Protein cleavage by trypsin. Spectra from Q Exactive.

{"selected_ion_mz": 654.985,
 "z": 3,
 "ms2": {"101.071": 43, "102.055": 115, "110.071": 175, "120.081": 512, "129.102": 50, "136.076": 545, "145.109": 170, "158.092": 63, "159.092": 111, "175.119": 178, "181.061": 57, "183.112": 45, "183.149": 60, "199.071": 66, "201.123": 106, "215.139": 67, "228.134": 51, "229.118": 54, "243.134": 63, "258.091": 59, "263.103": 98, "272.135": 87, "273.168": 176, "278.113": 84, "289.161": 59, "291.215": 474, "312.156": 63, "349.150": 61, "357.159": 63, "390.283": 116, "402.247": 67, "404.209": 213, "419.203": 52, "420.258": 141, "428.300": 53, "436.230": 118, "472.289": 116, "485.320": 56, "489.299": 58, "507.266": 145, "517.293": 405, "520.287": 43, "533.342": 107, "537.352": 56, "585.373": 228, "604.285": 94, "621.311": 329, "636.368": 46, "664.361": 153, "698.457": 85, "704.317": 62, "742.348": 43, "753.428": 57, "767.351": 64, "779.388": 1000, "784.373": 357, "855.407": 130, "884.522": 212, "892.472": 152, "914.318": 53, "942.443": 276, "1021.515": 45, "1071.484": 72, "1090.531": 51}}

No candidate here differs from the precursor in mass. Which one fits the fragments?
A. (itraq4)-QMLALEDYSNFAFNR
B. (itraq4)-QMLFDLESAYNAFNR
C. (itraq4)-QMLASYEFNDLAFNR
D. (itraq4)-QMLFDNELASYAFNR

B
Matched b and y ion counts: 8 for A, 16 for B, 7 for C and 9 for D.

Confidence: 0.99
Peak assignments: 101.07 is immonium Q | 102.06 is immonium E | 120.08 is immonium F | 136.08 is immonium Y | 145.11 is whole tag | 158.09 is y1-NH3 | 175.12 is y1 | 201.12 is internal DL-CO | 215.14 is internal LE-CO | 229.12 is internal DL | 243.13 is internal LE | 263.10 is internal FD | 272.14 is y2-NH3 | 273.17 is b1 | 278.11 is internal YN | 289.16 is y2 | 349.15 is internal AYN | 404.21 is b2 | 419.20 is y3-NH3 | 436.23 is y3 | 489.30 is a3 | 507.27 is y4 | 517.29 is b3 | 604.29 is y5-NH3 | 621.31 is y5 | 636.37 is a4 | 664.36 is b4 | 767.35 is y6-NH3 | 779.39 is b5 | 784.37 is y6 | 855.41 is y7 | 892.47 is b6 | 942.44 is y8 | 1021.52 is b7 | 1071.48 is y9 | 1090.53 is b8-H2O